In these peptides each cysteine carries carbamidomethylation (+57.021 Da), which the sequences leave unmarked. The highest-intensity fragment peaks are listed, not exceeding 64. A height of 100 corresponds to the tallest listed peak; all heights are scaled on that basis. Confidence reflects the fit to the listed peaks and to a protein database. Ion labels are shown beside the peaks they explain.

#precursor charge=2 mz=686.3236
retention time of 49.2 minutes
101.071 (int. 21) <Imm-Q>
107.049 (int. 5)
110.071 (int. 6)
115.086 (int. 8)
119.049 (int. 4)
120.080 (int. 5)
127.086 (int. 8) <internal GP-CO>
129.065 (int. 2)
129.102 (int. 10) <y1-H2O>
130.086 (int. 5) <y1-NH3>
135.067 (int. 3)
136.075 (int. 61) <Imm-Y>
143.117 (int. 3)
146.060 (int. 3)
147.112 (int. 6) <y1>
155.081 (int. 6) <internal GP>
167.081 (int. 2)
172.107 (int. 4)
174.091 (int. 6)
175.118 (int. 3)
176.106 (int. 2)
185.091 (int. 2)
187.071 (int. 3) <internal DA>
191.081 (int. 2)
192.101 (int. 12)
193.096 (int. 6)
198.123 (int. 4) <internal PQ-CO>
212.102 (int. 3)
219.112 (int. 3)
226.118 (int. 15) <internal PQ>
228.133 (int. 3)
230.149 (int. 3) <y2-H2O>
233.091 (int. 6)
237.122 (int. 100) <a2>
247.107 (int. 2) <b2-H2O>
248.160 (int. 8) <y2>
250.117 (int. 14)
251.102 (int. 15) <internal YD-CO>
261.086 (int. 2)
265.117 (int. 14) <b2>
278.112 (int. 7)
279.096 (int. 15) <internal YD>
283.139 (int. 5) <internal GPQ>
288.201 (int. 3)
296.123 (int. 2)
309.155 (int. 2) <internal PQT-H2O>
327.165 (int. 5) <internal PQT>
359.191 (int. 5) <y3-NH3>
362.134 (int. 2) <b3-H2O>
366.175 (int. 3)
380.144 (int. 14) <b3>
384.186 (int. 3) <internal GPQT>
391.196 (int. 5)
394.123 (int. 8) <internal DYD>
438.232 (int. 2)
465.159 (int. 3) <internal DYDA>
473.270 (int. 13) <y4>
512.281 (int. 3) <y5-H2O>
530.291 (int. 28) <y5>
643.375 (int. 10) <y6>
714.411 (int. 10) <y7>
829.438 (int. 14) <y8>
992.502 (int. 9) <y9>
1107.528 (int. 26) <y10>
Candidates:
* TYDYDALGPQTK (99%)
Modified residues: none
Molecular formula: C61H90N14O22
Monoisotopic mass: 1370.6354 Da
Error: -2.0 ppm
Matched intensity: 78%
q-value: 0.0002
Protein match: RuvB-like helicase (Bma-ruvb-2, A0A1I9G102)
Organism: Brugia malayi
Order not fixed by the main ion series: T1-Y2, P9-Q10

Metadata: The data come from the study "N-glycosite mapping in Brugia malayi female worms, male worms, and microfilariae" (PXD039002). Origin (species): Brugia malayi. Recorded for this sample: material: microfilariae; time: microfilariae; treatment: PNGase F deglycosylation in 18O water; extract: total tryptic peptides (no enrichment). The enzyme used for digestion was trypsin. Fragmentation by HCD; spectra measured on Q Exactive.